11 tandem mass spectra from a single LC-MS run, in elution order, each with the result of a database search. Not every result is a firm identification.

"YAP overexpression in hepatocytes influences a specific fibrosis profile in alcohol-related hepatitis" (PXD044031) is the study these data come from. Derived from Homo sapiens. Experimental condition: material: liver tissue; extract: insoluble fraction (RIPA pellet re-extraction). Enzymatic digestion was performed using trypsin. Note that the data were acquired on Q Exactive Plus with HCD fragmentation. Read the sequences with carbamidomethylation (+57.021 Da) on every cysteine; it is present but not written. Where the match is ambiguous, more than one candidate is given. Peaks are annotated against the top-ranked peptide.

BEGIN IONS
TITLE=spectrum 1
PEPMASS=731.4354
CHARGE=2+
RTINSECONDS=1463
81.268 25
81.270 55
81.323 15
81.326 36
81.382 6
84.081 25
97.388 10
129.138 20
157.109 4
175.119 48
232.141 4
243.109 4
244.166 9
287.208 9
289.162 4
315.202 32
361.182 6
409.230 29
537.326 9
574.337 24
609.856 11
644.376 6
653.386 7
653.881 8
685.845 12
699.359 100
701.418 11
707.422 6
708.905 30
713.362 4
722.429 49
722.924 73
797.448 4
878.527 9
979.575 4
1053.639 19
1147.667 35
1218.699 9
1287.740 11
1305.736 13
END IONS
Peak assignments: 175.119 [y(1)]; 409.230 [y(3)]; 537.326 [y(4)]; 878.527 [y(8)]; 979.575 [y(9)]; 1147.667 [y(11)]; 574.337 [y(11)^2]; 1218.699 [y(12)]; 609.856 [y(12)^2]; 1305.736 [y(13)]; 244.166 [b(2)]; 315.202 [b(3)]; 797.448 [b(9)]; 1053.639 [b(11)]; 1287.740 [b(13)]; 644.376 [b(13)^2]; 157.109 [y(1)-H2O]; 129.138 [a(1)]; 287.208 [a(3)]; 722.429 [p-H2O^2]; 722.924 [p-NH3^2]; 84.081 [Imm-K-NH3]
Sequence: (me2)-KSAPATGGVKKPHR (probable, 85%)
PTMs: dimethylation on the N-terminus; Elemental formula: C64H112N22O17; Precursor mass error: -0.9 ppm; Share of listed intensity explained: 57%; Stretches of unproven order: P4-A5, G7-V9, P12-H13

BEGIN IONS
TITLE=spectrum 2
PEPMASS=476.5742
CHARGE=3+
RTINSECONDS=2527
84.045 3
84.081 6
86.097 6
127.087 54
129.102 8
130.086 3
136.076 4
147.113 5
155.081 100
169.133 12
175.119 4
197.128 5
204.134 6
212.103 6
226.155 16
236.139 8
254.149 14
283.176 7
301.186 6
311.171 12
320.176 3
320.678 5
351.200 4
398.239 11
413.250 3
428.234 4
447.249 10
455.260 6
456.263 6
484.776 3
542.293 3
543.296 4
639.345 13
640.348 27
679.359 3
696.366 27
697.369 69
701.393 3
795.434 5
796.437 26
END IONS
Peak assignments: 175.119 [y(1)]; 428.234 [y(7)^2]; 484.776 [y(8)^2]; 84.045 [Imm-E-H2O]; 84.081 [Imm-K-NH3]; 86.097 [Imm-L/I]
Sequence: EDTNLCAIHAKR (possible, 45%) / KGPPLDGTECAPGK as its M+1 isotope (unlikely, 10%)
More than one peptide fits the precursor and some of the fragments.

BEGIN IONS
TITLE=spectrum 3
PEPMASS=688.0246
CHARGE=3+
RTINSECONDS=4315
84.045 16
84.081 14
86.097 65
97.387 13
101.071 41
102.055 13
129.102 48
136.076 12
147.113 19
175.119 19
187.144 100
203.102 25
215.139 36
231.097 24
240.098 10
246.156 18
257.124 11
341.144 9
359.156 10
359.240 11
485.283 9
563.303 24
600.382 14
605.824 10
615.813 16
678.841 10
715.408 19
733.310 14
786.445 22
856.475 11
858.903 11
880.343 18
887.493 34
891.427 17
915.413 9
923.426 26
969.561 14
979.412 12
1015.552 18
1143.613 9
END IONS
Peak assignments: 147.113 [y(1)]; 733.310 [y(6)]; 880.343 [y(7)]; 979.412 [y(8)]; 856.475 [b(7)]; 969.561 [b(8)]; 485.283 [b(8)^2]; 129.102 [y(1)-H2O]; 915.413 [y(8)-CH4SO]; 84.045 [Imm-E-H2O]; 84.081 [Imm-K-NH3]; 86.097 [Imm-L/I]; 101.071 [Imm-Q]; 102.055 [Imm-E]
Sequence: IKKLEDEILVM(ox)DDQNNK as its M+1 isotope (probable, 90%)
PTMs: oxidation on M11; Elemental formula: C87H149N23O32S; Share of listed intensity explained: 37%; Taxon: Homo sapiens; Stretches of unproven order: I1-E7, D12-N16

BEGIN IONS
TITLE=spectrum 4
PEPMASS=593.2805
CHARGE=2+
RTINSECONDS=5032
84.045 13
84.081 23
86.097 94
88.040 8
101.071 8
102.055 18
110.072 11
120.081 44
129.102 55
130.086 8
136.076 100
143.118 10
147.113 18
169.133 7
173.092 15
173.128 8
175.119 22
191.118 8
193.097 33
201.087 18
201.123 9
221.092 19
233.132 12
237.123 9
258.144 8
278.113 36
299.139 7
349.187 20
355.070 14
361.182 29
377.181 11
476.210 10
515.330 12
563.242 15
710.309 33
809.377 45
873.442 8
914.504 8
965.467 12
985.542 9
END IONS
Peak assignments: 175.119 [y(1)]; 361.182 [y(3)]; 476.210 [y(4)]; 563.242 [y(5)]; 710.309 [y(6)]; 809.377 [y(7)]; 965.467 [y(9)]; 221.092 [b(2)]; 278.113 [b(3)]; 377.181 [b(4)]; 193.097 [a(2)]; 349.187 [a(4)]; 84.045 [Imm-E-H2O]; 102.055 [Imm-E]; 120.081 [Imm-F]; 136.076 [Imm-Y]
Sequence: GYGVVFSN(deam)GER (confident, 99%)
PTMs: deamidation on N8; Elemental formula: C52H76N14O18; Precursor mass error: +0.2 ppm; Share of listed intensity explained: 55%; Taxon: Homo sapiens; Stretches of unproven order: G1-Y2, G9-E10

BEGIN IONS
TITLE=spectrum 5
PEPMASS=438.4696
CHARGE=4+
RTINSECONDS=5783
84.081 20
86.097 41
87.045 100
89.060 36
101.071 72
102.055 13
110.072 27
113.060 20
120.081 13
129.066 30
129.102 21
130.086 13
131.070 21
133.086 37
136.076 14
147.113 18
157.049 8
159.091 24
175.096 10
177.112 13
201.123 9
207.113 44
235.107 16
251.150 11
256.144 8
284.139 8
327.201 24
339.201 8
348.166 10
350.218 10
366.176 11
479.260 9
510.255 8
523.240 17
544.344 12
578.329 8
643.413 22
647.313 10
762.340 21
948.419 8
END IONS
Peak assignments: 147.113 [y(1)]; 510.255 [y(4)]; 647.313 [y(5)]; 762.340 [y(6)]; 948.419 [y(7)]; 523.240 [y(8)^2]; 129.066 [b(2)]; 129.102 [y(1)-H2O]; 130.086 [y(1)-NH3]; 101.071 [a(2)]; 348.166 [internal EVH-H2O]; 350.218 [internal VHL]; 366.176 [internal EVH]; 479.260 [internal EVHL]; 84.081 [Imm-K-NH3]; 86.097 [Imm-L/I]; 102.055 [Imm-E]; 110.072 [Imm-H]; 120.081 [Imm-F]; 159.091 [Imm-W]
Sequence: GAEVHLVPWN(deam)HDFTK (confident, 99%)
PTMs: deamidation on N10; Elemental formula: C81H115N21O23; Precursor mass error: +1.0 ppm; Share of listed intensity explained: 48%; Taxon: Homo sapiens; Stretches of unproven order: G1-A2, E3-V7, D12-T14

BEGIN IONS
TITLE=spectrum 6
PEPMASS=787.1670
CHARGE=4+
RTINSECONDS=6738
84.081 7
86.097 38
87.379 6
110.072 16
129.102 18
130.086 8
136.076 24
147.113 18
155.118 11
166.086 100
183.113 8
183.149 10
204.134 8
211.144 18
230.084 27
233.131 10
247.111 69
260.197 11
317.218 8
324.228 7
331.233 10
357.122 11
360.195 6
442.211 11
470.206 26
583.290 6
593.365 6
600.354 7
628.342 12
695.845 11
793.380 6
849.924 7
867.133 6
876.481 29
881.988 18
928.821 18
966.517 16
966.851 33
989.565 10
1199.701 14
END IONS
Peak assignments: 147.113 [y(1)]; 260.197 [y(2)]; 331.233 [y(3)]; 593.365 [y(5)]; 876.481 [y(8)]; 989.565 [y(9)]; 1199.701 [y(11)]; 600.354 [y(11)^2]; 881.988 [y(16)^2]; 928.821 [y(25)^3]; 966.517 [y(26)^3]; 247.111 [b(2)]; 360.195 [b(3)]; 129.102 [y(1)-H2O]; 130.086 [y(1)-NH3]; 183.113 [b(2)-CH4SO]; 183.149 [internal LP-CO]; 211.144 [internal LP]; 324.228 [internal PII]; 84.081 [Imm-K-NH3]; 86.097 [Imm-L/I]; 110.072 [Imm-H]; 136.076 [Imm-Y]; 966.851 [y(26)^3 13C]
Sequence: VM(ox)IGENVDEKHLPTLDHPIIPADYVAIK as its M+2 isotope (probable, 85%) / VM(ox)IGEN(deam)VDEKHLPTLDHPIIPADYVAIK as its M+1 isotope (unlikely, 5%)
A deamidated peptide is hard to tell from a heavier isotope of the unmodified one.
PTMs: oxidation on M2; Elemental formula: C142H227N35O43S; Share of listed intensity explained: 61%; Taxon: Homo sapiens; Stretches of unproven order: V1-M2, G4-L12, P13-H17, P18-I19, P21-D23, Y24-V25

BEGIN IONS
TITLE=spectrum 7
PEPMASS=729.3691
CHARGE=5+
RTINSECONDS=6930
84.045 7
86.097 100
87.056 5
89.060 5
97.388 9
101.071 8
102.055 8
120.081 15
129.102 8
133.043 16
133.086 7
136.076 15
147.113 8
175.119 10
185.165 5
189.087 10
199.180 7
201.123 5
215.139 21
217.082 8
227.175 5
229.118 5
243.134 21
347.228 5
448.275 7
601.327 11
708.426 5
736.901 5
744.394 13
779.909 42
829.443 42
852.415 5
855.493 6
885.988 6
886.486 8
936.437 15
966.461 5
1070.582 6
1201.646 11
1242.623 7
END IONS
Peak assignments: 175.119 [y(1)]; 1201.646 [y(9)]; 601.327 [y(9)^2]; 744.394 [y(12)^2]; 779.909 [y(13)^2]; 829.443 [y(14)^2]; 885.988 [y(15)^2]; 243.134 [b(2)]; 215.139 [a(2)]; 189.087 [internal ES-CO]; 201.123 [internal SL]; 217.082 [internal ES]; 229.118 [internal LD]; 84.045 [Imm-E-H2O]; 86.097 [Imm-L/I]; 87.056 [Imm-N]; 101.071 [Imm-Q]; 102.055 [Imm-E]; 133.043 [Imm-C(cam)]; 136.076 [Imm-Y]; 886.486 [y(15)^2 13C]
Sequence: IESSSASLAN(deam)GHTLDLNCLVASQAPHTITWYKR as its M+1 isotope (unlikely, 35%) / IESSSASLANGHTLDLNCLVASQAPHTITWYKR as its M+2 isotope (unlikely, 20%)
A deamidated peptide is hard to tell from a heavier isotope of the unmodified one.

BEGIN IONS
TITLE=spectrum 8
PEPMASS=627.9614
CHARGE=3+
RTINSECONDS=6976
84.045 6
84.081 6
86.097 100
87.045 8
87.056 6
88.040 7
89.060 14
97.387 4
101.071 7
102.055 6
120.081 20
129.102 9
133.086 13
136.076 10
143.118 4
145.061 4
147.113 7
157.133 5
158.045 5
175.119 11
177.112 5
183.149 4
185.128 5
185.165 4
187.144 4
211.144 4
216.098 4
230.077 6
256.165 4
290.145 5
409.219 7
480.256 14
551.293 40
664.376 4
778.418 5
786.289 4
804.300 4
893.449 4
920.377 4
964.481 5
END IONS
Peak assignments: 175.119 [y(1)]; 409.219 [y(3)]; 480.256 [y(4)]; 551.293 [y(5)]; 664.376 [y(6)]; 778.418 [y(7)]; 893.449 [y(8)]; 964.481 [y(9)]; 145.061 [b(2)]; 216.098 [b(3)]; 804.300 [b(8)]; 786.289 [b(8)-H2O]; 157.133 [internal LA-CO]; 185.128 [internal LA]; 230.077 [internal ND]; 256.165 [internal IAA]; 84.045 [Imm-E-H2O]; 86.097 [Imm-L/I]; 87.056 [Imm-N]; 88.040 [Imm-D]; 102.055 [Imm-E]; 120.081 [Imm-F]
Sequence: SGANDEETLADNIAAFSR as its M+1 isotope (confident, 99%)
PTMs: none; Elemental formula: C77H121N23O32; Share of listed intensity explained: 70%; Taxon: Homo sapiens; Stretches of unproven order: S1-G2, N4-T8, F16-S17

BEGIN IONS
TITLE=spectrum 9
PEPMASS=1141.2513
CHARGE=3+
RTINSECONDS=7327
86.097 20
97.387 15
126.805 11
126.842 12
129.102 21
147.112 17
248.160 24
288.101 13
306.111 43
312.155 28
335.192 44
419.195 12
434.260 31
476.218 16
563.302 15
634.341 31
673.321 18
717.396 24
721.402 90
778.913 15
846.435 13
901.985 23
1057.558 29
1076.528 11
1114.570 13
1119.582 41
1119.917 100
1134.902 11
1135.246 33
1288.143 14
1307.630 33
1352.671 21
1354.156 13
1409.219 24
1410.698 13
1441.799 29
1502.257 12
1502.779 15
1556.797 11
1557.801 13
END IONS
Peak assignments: 147.112 [y(1)]; 248.160 [y(2)]; 335.192 [y(3)]; 434.260 [y(4)]; 563.302 [y(5)]; 634.341 [y(6)]; 1441.799 [y(13)]; 721.402 [y(13)^2]; 778.913 [y(14)^2]; 901.985 [y(16)^2]; 1057.558 [y(19)^2]; 1288.143 [y(23)^2]; 1352.671 [y(24)^2]; 1409.219 [y(25)^2]; 306.111 [b(3)]; 419.195 [b(4)]; 476.218 [b(5)]; 717.396 [b(7)]; 846.435 [b(8)]; 1307.630 [b(12)]; 129.102 [y(1)-H2O]; 288.101 [b(3)-H2O]; 1119.582 [p-CH4SO^3]; 1134.902 [p-H2O^3]; 1135.246 [p-NH3^3]; 312.155 [internal PVD]; 673.321 [internal PVDFVD]; 86.097 [Imm-L/I]; 1119.917 [p-CH4SO^3 13C]
Sequence: GTM(ox)LGKIEFEGQPVDFVDPNKQNLIAEVSTK as its M+1 isotope (confident, 99%)
PTMs: oxidation on M3; Elemental formula: C151H242N38O50S; Share of listed intensity explained: 86%; Taxon: Homo sapiens; Stretches of unproven order: G1-M3, F9-Q12, P13-D15, F16-V17, P19-I25

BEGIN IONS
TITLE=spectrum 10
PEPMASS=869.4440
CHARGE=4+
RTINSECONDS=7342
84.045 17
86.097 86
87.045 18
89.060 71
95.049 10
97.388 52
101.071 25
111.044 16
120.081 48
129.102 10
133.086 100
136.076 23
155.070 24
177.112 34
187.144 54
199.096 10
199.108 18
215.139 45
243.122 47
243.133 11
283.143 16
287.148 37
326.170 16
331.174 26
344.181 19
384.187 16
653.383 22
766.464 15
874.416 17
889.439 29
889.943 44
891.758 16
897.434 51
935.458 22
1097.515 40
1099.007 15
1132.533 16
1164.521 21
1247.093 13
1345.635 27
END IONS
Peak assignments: 889.439 [y(15)^2]; 1097.515 [y(19)^2]; 1247.093 [y(22)^2]; 935.458 [y(25)^3]; 215.139 [b(2)]; 344.181 [b(3)]; 129.102 [y(1)-H2O]; 326.170 [b(3)-H2O]; 653.383 [b(6)-H2O]; 766.464 [b(7)-H2O]; 187.144 [a(2)]; 84.045 [Imm-E-H2O]; 86.097 [Imm-L/I]; 101.071 [Imm-Q]; 136.076 [Imm-Y]; 889.943 [y(15)^2 13C]
Sequence: TLETLLLPTAN(deam)ISDVDPAHAQHYQDVLYHAK (possible, 50%) / TLETLLLPTANISDVDPAHAQHYQDVLYHAK as its M+1 isotope (unlikely, 5%)
A deamidated peptide is hard to tell from a heavier isotope of the unmodified one.

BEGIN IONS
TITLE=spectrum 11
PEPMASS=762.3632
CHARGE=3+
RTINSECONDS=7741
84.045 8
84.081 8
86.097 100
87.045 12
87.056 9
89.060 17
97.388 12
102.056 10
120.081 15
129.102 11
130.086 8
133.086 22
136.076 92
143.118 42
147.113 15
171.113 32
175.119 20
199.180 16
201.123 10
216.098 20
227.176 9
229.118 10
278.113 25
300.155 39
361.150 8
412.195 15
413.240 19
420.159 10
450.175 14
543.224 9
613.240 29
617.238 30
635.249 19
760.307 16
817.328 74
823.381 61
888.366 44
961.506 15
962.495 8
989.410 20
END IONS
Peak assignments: 147.113 [y(1)]; 823.381 [y(7)]; 412.195 [y(7)^2]; 171.113 [b(2)]; 300.155 [b(3)]; 413.240 [b(4)]; 129.102 [y(1)-H2O]; 130.086 [y(1)-NH3]; 143.118 [a(2)]; 84.045 [Imm-E-H2O]; 84.081 [Imm-K-NH3]; 86.097 [Imm-L/I]; 102.056 [Imm-E]; 120.081 [Imm-F]
Sequence: AVEILAQEM(ox)MTDLPSSFEEK as its M+1 isotope (possible, 45%) / AVEILAQEMM(ox)TDLPSSFEEK as its M+1 isotope (possible, 45%)
Localization is not certain.
Taxon: Homo sapiens